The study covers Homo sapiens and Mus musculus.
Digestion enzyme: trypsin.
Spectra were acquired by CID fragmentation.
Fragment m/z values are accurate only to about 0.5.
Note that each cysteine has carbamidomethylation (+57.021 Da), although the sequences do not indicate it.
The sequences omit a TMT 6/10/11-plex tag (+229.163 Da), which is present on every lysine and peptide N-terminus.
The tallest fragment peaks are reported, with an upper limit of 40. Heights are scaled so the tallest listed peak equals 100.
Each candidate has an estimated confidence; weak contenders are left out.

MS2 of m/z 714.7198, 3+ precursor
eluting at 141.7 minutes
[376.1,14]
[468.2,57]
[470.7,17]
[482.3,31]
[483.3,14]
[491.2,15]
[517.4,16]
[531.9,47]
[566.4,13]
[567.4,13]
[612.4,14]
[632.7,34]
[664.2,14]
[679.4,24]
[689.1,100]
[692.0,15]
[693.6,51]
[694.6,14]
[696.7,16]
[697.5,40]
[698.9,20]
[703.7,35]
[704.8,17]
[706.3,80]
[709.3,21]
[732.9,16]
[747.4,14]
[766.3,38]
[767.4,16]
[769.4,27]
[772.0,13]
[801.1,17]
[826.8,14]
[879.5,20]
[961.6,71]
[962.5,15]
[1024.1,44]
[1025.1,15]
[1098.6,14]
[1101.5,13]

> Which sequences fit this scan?
1) IHMPAALVSNLCDDK (98%)

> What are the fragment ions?
376.1: y1; 482.3: b7(2+); 491.2: y2; 531.9: b8(2+); 566.4: b9-H2O(2+); 632.7: b10(2+); 689.1: b11(2+); 766.3: y4; 767.4: y4 iso1; 769.4: b12(2+); 826.8: b13(2+); 879.5: y5

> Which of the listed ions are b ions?
b7, b8, b10, b11, b12 and b13.